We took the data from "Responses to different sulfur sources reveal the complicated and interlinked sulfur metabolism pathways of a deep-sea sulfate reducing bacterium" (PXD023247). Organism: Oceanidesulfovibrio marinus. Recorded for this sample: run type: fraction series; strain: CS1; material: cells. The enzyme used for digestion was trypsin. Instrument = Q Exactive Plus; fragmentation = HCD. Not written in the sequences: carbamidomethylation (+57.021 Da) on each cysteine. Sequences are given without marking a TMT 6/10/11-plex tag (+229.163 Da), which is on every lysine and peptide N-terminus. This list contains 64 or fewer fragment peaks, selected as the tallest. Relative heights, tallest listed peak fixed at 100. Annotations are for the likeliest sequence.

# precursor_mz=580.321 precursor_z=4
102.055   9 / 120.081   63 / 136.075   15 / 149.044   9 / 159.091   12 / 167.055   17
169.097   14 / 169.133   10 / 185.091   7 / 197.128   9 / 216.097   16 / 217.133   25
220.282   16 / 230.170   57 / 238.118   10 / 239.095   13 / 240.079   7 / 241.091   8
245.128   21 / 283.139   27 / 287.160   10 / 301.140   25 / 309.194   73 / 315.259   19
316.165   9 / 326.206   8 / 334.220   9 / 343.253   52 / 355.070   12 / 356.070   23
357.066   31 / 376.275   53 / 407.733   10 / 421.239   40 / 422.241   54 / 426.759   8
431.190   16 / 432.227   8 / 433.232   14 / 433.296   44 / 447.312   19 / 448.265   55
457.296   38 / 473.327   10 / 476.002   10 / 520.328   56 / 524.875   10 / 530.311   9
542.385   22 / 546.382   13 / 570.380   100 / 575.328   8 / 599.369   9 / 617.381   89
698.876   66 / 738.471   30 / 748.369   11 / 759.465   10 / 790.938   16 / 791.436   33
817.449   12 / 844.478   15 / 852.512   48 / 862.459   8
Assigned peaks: 376.275 [y1], 433.296 [y2], 520.328 [y3], 617.381 [y4], 309.194 [y4++], 343.253 [b1], 457.296 [b2], 570.380 [b3], 738.471 [b5], 852.512 [b6], 599.369 [y4-H2O], 407.733 [y6-H2O++], 315.259 [a1], 542.385 [a3], 169.097 [internal PA], 185.091 [internal PS], 216.097 [internal NT], 217.133 [internal PF-CO], 245.128 [internal PF], 283.139 [internal PAN], 316.165 [internal PFA], 431.190 [internal PFAD], 120.081 [imm F], 230.170 [intact tag]
Top candidate: LNIPANPFADGFNTPSGK 99%
Mods: only the fixed ones; Chemical formula: C100[13C]8H166N24[15N]2O30; Monoisotopic mass: 2317.2472 Da; Explained intensity: 57%; Neutral mass: 2317.255 Da